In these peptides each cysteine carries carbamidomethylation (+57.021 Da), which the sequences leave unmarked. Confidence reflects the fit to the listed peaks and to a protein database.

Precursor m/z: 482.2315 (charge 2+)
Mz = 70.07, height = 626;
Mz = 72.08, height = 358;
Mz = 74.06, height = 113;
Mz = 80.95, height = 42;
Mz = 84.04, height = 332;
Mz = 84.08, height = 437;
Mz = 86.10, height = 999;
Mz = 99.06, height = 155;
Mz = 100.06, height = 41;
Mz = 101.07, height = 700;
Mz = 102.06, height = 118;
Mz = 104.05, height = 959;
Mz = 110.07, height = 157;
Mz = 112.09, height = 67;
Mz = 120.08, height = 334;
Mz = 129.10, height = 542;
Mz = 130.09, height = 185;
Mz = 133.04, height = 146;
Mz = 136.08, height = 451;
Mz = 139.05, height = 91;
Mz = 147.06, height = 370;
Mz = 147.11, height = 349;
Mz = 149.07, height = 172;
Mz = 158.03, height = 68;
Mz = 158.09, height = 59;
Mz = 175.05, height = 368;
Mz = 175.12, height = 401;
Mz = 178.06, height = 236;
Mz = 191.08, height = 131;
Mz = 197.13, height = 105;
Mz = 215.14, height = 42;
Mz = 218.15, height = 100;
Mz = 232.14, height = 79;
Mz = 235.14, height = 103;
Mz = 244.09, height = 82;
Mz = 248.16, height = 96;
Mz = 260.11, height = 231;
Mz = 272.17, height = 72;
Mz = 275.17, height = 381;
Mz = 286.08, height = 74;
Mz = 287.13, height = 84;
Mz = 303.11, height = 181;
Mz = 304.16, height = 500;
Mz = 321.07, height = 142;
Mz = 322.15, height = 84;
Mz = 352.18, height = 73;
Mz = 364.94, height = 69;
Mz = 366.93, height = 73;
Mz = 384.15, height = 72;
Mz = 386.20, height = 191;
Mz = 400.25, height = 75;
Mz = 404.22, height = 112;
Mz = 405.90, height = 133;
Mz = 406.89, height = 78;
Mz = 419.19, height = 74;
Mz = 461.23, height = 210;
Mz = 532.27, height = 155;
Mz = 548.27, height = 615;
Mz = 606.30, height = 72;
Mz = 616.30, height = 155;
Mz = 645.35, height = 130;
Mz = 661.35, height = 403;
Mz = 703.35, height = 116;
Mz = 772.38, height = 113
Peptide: [Carbamyl]-MQLSGEGAK, 99%
Modified residues: carbamylation on the N-terminus
Monoisotopic mass: 962.4491 Da
Explained intensity: 55%
Backbone bonds with an ion: 8 of 8
Taxon: Homo sapiens
Neutral mass: 962.448 Da
Fragment matches:
84.04 → E-18 immonium
84.08 → K-17 immonium
86.10 → L/I immonium
101.07 → Q immonium
102.06 → E immonium
104.05 → M immonium
129.10 → y(1)-18
130.09 → y(1)-17
147.06 → a(1)
147.11 → y(1)
175.05 → b(1)
218.15 → y(2)
244.09 → int(GEG)
275.17 → y(3)
286.08 → b(2)-17
303.11 → b(2)
386.20 → y(4)-18
404.22 → y(4)
461.23 → y(5)
548.27 → y(6)
661.35 → y(7)
772.38 → y(8)-17

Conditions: The sample was taken from Homo sapiens. Digestion of the proteins employed trypsin. Frag. method: HCD.